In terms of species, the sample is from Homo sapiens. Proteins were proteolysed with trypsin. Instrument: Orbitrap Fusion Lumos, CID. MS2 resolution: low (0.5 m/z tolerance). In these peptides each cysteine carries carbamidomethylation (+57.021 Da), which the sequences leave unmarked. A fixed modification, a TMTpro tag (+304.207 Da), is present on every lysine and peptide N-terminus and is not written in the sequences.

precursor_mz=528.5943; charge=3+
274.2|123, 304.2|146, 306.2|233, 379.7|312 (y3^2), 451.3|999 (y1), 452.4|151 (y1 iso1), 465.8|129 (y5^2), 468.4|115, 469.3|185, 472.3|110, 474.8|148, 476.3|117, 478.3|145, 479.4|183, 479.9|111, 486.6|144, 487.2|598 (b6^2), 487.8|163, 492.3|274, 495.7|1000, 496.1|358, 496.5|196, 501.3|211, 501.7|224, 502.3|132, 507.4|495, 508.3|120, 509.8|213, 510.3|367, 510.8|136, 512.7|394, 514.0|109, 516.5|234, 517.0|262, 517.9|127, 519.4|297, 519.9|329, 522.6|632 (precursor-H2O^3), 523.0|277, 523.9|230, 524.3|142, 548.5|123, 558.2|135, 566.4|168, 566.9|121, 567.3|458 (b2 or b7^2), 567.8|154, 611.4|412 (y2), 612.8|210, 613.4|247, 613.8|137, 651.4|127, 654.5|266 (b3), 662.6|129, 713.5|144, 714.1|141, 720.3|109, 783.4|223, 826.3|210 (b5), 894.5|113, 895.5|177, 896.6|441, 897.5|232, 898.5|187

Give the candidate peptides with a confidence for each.
DFSGDM[Oxidation]CK (0.95)

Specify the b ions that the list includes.
b3, b5 and b6.